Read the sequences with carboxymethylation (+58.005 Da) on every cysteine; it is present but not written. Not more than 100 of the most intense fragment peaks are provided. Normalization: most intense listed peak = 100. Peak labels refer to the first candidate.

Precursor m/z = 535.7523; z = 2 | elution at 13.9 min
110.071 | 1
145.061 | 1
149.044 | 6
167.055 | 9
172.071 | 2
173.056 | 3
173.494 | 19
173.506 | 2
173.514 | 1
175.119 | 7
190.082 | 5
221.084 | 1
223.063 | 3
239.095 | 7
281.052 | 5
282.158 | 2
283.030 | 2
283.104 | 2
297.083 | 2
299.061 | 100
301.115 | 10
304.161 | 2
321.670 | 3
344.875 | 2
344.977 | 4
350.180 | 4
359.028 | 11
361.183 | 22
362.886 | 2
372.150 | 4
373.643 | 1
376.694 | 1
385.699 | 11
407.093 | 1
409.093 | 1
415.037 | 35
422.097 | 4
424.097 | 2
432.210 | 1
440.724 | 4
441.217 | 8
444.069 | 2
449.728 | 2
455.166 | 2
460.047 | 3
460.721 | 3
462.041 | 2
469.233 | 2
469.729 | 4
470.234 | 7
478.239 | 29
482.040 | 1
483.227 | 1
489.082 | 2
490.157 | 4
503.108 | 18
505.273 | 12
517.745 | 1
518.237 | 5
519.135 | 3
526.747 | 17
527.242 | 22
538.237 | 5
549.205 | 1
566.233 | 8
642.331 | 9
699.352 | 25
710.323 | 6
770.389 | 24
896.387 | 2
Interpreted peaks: no ion series assigned
Candidate sequences: none found
Observed mass: 1069.490 Da

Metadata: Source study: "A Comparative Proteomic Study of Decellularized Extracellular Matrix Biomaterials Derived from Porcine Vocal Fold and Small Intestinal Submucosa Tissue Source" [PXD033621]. The biological material was derived from Sus scrofa. The sample: material: small intestinal submucosa; treatment: decellularized (commercial). Proteolysis: trypsin. Data acquired on Orbitrap Fusion.